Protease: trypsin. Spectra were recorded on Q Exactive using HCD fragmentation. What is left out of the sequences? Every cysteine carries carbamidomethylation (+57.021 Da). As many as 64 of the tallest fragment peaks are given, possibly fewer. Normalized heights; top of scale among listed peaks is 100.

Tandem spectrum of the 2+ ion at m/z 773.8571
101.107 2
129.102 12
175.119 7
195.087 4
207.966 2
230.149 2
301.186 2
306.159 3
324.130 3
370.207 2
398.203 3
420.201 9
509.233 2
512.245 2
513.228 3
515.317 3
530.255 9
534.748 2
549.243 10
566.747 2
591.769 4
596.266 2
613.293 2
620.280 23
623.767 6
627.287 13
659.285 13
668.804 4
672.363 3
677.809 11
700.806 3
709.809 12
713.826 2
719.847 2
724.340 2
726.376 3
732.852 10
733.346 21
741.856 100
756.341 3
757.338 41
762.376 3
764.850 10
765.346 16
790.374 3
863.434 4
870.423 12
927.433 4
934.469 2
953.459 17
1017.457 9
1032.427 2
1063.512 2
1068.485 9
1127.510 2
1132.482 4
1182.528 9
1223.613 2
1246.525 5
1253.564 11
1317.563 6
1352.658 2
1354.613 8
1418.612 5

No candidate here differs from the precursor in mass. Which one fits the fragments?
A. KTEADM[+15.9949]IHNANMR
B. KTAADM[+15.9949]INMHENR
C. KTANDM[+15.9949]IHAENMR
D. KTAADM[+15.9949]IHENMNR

Select C (KTANDM[+15.9949]IHAENMR). Matched b and y ions: 9 for A, 9 for B, 23 for C and 11 for D.

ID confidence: 0.99
Annotation: 175.119 y1, 306.159 y2, 420.201 y3, 549.243 y4, 620.280 y5, 757.338 y6, 870.423 y7, 1017.457 y8, 509.233 y8++, 1132.482 y9, 566.747 y9++, 1246.525 y10, 623.767 y10++, 1317.563 y11, 659.285 y11++, 1418.612 y12, 709.809 y12++, 230.149 b2, 301.186 b3, 530.255 b5, 790.374 b7, 927.433 b8, 1127.510 b10, 953.459 y8-CH4SO, 1068.485 y9-CH4SO, 534.748 y9-CH4SO++, 1182.528 y10-CH4SO, 591.769 y10-CH4SO++, 1253.564 y11-CH4SO, 627.287 y11-CH4SO++, 1354.613 y12-CH4SO, 677.809 y12-CH4SO++, 700.806 y12-H2O++, 398.203 b4-NH3, 512.245 b5-H2O, 513.228 b5-NH3, 613.293 b6-CH4SO, 726.376 b7-CH4SO, 863.434 b8-CH4SO, 934.469 b9-CH4SO, 1063.512 b10-CH4SO, 101.107 a1, 762.376 a7, 741.856 precursor-CH4SO++, 764.850 precursor-H2O++, 765.346 precursor-NH3++